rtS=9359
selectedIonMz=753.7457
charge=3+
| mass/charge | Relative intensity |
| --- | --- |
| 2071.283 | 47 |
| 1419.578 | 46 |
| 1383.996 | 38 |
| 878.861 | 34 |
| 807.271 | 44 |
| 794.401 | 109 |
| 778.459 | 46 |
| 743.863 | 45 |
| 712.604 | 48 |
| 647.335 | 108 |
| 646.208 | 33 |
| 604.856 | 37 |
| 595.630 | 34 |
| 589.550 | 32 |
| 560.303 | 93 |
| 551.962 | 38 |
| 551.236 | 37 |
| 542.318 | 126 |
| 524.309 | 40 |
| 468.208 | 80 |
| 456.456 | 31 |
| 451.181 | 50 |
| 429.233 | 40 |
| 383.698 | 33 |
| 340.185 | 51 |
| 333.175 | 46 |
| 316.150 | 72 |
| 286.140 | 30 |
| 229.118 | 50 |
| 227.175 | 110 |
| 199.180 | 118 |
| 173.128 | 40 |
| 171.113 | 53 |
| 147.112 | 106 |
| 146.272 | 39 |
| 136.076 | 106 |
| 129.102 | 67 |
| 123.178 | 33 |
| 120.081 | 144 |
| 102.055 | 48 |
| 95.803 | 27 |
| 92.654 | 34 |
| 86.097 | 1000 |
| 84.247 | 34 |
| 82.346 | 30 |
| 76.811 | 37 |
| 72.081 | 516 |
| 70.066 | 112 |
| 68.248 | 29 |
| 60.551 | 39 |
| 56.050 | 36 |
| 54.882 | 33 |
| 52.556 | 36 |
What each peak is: 70.066 (P immonium), 72.081 (V immonium), 86.097 (L/I immonium), 102.055 (E immonium), 120.081 (F immonium), 129.102 (y1-H2O+), 147.112 (y1+), 171.113 (internal-GL), 199.180 (a2+), 227.175 (b2+), 229.118 (internal-EV), 286.140 (internal-IDG), 316.150 (y3-NH3+), 333.175 (y3+), 340.185 (internal-PIE), 429.233 (y4-NH3+), 524.309 (b5-H2O+), 542.318 (b5+), 560.303 (y6+), 647.335 (y7+), 794.401 (y8+)
Peptide: LLSEVPIESIDGLVFSGGIGEK
Conf.: 90%
Modifications: none | Precursor mass error: +4.7 ppm | Share of listed intensity explained: 70% | Cleavages seen: 7 of 21 | Observed mass: 2258.215 Da

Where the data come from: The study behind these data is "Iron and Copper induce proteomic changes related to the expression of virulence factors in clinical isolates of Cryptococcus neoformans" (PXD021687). Organism of origin: Cryptococcus neoformans VNI. Conditions of this sample: strain: clinical isolate 2807 (VNI); material: cytoplasmic protein extract of yeast cells; medium: minimal medium. The proteins were cleaved with trypsin. Measured on Q Exactive HF.